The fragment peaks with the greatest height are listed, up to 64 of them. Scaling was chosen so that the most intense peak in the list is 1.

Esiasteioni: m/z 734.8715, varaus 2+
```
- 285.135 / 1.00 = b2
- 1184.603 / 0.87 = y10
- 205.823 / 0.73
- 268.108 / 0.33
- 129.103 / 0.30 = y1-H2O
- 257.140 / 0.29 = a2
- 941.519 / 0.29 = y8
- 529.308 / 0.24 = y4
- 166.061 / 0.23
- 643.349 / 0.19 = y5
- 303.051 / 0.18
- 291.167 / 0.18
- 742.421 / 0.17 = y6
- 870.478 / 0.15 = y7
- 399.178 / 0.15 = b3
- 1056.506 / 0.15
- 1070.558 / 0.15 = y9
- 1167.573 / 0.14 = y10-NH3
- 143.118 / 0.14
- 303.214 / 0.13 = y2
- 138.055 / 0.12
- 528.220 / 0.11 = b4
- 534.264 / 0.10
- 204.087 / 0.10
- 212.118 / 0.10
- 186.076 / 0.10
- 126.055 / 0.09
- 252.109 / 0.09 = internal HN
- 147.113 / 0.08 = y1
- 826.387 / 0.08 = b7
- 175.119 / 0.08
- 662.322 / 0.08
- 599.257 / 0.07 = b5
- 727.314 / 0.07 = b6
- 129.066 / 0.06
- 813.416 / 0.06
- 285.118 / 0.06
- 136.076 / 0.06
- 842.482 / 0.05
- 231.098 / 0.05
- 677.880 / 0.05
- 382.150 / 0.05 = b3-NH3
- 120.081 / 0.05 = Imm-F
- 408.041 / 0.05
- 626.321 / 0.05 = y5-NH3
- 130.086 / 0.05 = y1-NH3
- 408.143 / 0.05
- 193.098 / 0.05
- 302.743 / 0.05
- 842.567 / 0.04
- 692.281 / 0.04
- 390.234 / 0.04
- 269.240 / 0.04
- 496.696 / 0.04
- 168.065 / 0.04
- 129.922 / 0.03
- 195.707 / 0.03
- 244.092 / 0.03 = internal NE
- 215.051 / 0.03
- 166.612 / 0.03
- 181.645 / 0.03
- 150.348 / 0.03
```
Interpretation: FHNEAQVNPERK - 0.99
Calculated monoisotopic mass: 1467.7219 Da | Explained intensity: 56% | Backbone bonds with an ion: 9 of 11 | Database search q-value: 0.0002 | Taxon: Homo sapiens | Specificity: one end was not made by the enzyme | Order not shown by the fragments: F1-H2, P9-E10

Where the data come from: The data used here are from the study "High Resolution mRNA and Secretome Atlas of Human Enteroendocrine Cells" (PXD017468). Sample species: Homo sapiens. Human gut organoids were induced to form enteroendocrine cells by transient NEUROG3 expression to map the hormones and peptides these cells secrete. Conditioned media from forskolin-stimulated organoids were split by a 10 kDa filter, and the endogenous peptide filtrate was analysed by LC-MS. Ileal enteroendocrine organoid secretomes are compared with control organoids in triplicate. Experimental condition: material: organoid conditioned medium; treatment: forskolin; dose: 10 µM; time: 24 h secretion after 5 days differentiation; extract: 10 kDa filtrate, endogenous peptides. Digestion of the proteins employed trypsin. Instrument: Q Exactive HF, HCD.